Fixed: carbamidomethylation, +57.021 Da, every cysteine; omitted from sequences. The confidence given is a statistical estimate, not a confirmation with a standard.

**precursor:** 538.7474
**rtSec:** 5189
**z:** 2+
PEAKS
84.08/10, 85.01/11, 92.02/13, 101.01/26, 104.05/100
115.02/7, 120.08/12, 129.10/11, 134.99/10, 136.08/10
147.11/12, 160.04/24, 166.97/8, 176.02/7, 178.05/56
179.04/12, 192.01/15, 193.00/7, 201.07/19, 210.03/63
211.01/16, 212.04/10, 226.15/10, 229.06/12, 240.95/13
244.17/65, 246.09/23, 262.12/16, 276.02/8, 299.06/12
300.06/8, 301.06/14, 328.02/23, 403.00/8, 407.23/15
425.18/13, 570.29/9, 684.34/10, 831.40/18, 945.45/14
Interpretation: MNFNYYPK - 0.99
Modified residues: none
Molecular formula: C51H69N11O13S
Theoretical neutral mass: 1075.4797 Da
Error: +0.5 ppm
Bond coverage: 7 of 7
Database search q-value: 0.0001
Order not shown by the fragments: none
Interpreted peaks: 104.05 = imm M | 244.17 = y2 | 246.09 = b2 | 831.40 = y6 | 262.12 = int NF | 407.23 = y3 | 945.45 = y7 | 425.18 = int FNY | 147.11 = y1 | 120.08 = imm F | 229.06 = b2-NH3 | 129.10 = y1-H2O | 136.08 = imm Y | 84.08 = imm K-NH3 | 684.34 = y5 | 226.15 = y2-H2O | 570.29 = y4

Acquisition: Species: Arabidopsis thaliana. The sample: strain: Col-0; material: flower buds. For digestion, trypsin was used. The mass spectrometer was Q Exactive.